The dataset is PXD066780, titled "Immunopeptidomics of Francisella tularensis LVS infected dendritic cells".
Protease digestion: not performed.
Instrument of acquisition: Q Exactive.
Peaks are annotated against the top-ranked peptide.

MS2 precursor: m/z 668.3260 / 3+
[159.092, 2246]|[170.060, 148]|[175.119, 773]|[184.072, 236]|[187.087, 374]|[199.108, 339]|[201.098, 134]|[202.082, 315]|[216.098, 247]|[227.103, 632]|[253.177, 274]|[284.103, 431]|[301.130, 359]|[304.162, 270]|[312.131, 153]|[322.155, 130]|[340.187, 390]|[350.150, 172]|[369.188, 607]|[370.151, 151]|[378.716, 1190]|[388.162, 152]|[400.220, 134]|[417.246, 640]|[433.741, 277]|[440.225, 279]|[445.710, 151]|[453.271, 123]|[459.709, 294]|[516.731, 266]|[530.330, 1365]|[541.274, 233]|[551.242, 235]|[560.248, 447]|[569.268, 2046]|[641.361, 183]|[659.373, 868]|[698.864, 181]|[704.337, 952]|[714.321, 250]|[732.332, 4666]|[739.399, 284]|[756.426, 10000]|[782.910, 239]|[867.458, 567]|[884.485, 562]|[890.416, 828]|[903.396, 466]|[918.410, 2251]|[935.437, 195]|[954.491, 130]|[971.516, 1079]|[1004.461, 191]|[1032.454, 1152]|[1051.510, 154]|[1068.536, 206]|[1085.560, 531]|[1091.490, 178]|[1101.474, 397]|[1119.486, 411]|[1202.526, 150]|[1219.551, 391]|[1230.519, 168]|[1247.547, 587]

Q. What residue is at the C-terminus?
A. R, arginine.

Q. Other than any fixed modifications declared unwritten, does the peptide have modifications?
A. None to report.

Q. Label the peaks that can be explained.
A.
| m/z | ion |
|---|---|
| 175.119 | y1 +R |
| 304.162 | y2 +E |
| 417.246 | y3 +L |
| 530.330 | y4 +I |
| 659.373 | y5 +E |
| 756.426 | y6 +P |
| 378.716 | y6^2 |
| 884.485 | y7 +Q |
| 971.516 | y8 +S |
| 1085.560 | y9 +N |
| 369.188 | b3 +RPD |
| 440.225 | b4 +A |
| 569.268 | b5 +E |
| 732.332 | b6 +Y |
| 918.410 | b7 +W |
| 459.709 | b7^2 |
| 1032.454 | b8 +N |
| 516.731 | b8^2 |
| 1119.486 | b9 +S |
| 560.248 | b9^2 |
| 1247.547 | b10 +Q |
| 400.220 | y3-NH3 |
| 641.361 | y5-H2O |
| 739.399 | y6-NH3 |
| 867.458 | y7-NH3 |
| 433.741 | y7-H2O^2 |
| 954.491 | y8-NH3 |
| 1068.536 | y9-NH3 |
| 714.321 | b6-H2O |
| 1101.474 | b9-H2O |
| 551.242 | b9-H2O^2 |
| 1230.519 | b10-NH3 |
| 541.274 | a5 |
| 704.337 | a6 |
| 890.416 | a7 |
| 1004.461 | a8 |
| 1091.490 | a9 |
| 1219.551 | a10 |
| 184.072 | NS-H2O internal |
| 199.108 | PE-CO internal |
| 202.082 | NS internal |
| 216.098 | SQ internal |
| 227.103 | PE internal |
| 301.130 | WN internal |
| 322.155 | YW-CO internal |
| 340.187 | PEI internal |
| 350.150 | YW internal |
| 370.151 | WNS-H2O internal |
| 388.162 | WNS internal |
| 453.271 | PEIL internal |
| 159.092 | W immonium |

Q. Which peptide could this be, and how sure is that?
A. RPDAEYWNSQPEILER
ID confidence: confident

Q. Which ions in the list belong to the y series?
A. y1, y2, y3, y4, y5, y6, y7, y8 and y9.

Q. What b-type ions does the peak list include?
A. b3, b4, b5, b6, b7, b8, b9 and b10.

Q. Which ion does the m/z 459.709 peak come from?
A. The annotation at m/z 459.709 is b7^2, which stands for the first 7 residues (RPDAEYW), charge 2+.

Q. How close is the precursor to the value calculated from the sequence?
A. m/z (calc) = 668.3254; error = +0.9 ppm.